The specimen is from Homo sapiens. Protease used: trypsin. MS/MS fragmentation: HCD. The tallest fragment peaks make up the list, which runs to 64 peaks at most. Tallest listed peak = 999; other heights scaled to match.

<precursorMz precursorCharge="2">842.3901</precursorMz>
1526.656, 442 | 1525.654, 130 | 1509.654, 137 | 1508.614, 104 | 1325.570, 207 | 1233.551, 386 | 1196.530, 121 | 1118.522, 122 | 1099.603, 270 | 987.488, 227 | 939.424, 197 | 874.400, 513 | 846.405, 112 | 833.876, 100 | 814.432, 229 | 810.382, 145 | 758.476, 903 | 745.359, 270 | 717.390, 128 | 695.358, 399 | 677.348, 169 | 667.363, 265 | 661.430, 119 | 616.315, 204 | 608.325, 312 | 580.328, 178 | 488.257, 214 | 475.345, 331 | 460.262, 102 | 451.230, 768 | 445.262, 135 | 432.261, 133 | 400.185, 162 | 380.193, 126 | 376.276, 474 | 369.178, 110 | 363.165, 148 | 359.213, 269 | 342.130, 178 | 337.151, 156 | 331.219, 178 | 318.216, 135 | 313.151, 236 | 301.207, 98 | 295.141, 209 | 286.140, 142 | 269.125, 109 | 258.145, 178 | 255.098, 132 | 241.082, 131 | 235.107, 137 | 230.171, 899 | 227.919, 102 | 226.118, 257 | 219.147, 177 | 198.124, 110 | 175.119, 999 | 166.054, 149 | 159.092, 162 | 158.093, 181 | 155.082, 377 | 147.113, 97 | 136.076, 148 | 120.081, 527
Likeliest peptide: (+229.16)-EEQEELMDFER [99%]
Measured neutral mass: 1682.766 Da
Assignments: 120.081 (immonium F) | 158.093 (y1-NH3+) | 175.119 (y1+) | 230.171 (whole tag) | 331.219 (a1+) | 359.213 (b1+) | 451.230 (y3+) | 460.262 (a2+) | 488.257 (b2+) | 616.315 (b3+) | 745.359 (b4+) | 810.382 (y6+) | 833.876 (p-NH3++) | 846.405 (a5+) | 874.400 (b5+) | 939.424 (y7+) | 987.488 (b6+) | 1118.522 (b7+) | 1196.530 (y9+) | 1233.551 (b8+) | 1325.570 (y10+) | 1509.654 (b10+)